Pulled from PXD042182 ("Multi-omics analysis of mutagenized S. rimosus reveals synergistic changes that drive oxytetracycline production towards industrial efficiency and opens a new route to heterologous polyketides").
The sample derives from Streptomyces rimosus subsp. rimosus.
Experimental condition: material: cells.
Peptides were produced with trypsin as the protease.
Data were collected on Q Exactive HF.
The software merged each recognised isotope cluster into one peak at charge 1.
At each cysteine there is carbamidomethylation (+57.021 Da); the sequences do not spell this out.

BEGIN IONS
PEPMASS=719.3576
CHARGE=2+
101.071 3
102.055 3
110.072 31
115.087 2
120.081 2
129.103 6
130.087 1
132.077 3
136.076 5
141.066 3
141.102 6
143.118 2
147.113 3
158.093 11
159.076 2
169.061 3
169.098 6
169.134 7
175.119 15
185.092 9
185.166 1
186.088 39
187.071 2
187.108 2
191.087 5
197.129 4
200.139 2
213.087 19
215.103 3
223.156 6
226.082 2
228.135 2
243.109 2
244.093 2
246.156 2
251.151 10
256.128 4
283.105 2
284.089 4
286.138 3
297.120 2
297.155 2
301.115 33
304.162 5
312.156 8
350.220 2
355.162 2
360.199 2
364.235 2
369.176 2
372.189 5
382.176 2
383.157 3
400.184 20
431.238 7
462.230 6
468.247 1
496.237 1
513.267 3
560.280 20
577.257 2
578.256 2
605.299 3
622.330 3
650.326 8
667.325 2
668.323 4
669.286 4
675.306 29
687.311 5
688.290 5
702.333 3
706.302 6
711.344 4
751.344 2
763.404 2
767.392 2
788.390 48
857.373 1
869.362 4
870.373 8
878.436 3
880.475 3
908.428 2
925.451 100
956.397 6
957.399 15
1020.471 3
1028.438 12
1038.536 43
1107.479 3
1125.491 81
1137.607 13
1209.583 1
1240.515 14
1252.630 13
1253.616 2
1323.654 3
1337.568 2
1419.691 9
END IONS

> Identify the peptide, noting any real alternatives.
NADVLHLDEANAR
Assignment confidence: firm
Other possibilities: nothing close

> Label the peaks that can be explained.
imm(E) = 102.06, imm(H) = 110.07, a2+ = 158.09, AD-CO internal = 159.08, b2-NH3+ = 169.06, y1+ = 175.12, b2+ = 186.09, AD internal = 187.07, DV-CO internal = 187.11, DV internal = 215.10, LH-CO internal = 223.16, y2+ = 246.16, LH internal = 251.15, b3-H2O+ = 283.11, b3-NH3+ = 284.09, ADV internal = 286.14, b3+ = 301.12, VLH internal = 350.22, y3+ = 360.20, LHL internal = 364.24, a4+ = 372.19, b4-H2O+ = 382.18, b4-NH3+ = 383.16, b4+ = 400.18, y4+ = 431.24, b5-NH3+ = 496.24, b5+ = 513.27, y5+ = 560.28, a6+ = 622.33, b6+ = 650.33, y6+ = 675.31, b7+ = 763.40, y7+ = 788.39, b8+ = 878.44, y8-NH3+ = 908.43, y8+ = 925.45, y9+ = 1038.54, y10+ = 1137.61, y11+ = 1252.63

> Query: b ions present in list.
b2, b3, b4, b5, b6, b7 and b8.

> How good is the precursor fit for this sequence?
The deviation from the calculated m/z of 719.3577 is -0.1 ppm.